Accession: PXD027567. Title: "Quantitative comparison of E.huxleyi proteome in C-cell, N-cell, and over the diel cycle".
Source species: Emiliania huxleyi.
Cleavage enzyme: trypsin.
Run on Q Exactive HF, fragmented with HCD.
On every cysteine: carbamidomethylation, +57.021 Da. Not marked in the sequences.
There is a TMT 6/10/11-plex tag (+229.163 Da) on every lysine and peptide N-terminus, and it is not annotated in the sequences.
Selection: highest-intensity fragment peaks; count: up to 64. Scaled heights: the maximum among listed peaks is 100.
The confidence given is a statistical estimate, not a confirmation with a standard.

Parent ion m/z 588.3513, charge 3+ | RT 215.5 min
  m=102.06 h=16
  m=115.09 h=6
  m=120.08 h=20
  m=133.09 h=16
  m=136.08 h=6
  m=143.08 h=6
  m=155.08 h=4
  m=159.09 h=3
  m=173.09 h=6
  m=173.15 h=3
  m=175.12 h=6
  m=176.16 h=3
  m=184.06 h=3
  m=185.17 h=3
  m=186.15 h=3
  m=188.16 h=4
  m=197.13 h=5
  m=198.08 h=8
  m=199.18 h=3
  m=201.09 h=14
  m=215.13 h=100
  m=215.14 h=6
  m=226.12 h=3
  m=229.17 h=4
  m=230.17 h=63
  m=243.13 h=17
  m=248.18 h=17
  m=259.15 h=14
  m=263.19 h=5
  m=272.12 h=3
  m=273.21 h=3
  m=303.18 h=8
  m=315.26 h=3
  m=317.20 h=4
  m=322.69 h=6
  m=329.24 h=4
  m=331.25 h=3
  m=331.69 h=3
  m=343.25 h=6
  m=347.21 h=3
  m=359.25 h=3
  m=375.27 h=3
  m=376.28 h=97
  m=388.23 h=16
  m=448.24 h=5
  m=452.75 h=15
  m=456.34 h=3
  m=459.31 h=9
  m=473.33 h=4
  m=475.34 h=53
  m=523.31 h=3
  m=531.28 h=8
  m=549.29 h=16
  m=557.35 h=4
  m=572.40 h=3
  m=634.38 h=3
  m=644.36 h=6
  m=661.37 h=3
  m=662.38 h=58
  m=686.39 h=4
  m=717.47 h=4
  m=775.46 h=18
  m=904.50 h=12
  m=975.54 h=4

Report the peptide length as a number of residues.
Peptide length = 12 residues.

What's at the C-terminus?
Lysine (K).

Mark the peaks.
y1 +K at 376.28 | y2 +V at 475.34 | y4 +EL at 717.47 | b1 +S at 317.20 | b2 +M at 448.24 | b3 +T at 549.29 | b4 +L at 662.38 | b5 +L at 775.46 | b6 +E at 904.50 | b7 +A at 975.54 | y1-NH3 at 359.25 | b3-H2O at 531.28 | b4-H2O at 644.36 | a4 at 634.38 | internal-EAA at 272.12 | Imm-E at 102.06 | tag ion at 230.17

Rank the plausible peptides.
SMTLLEAAELVK
Probability correct: 0.99

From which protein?
Uncharacterized protein (EMIHUDRAFT_415031, R1DMT6), residues 44 to 55; the same sequence is also encoded elsewhere (other genes: 1).

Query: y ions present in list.
y1, y2 and y4.

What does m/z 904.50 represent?
The identity of the m/z 904.50 peak is b6: the first 6 residues (SMTLLE), charge 1+.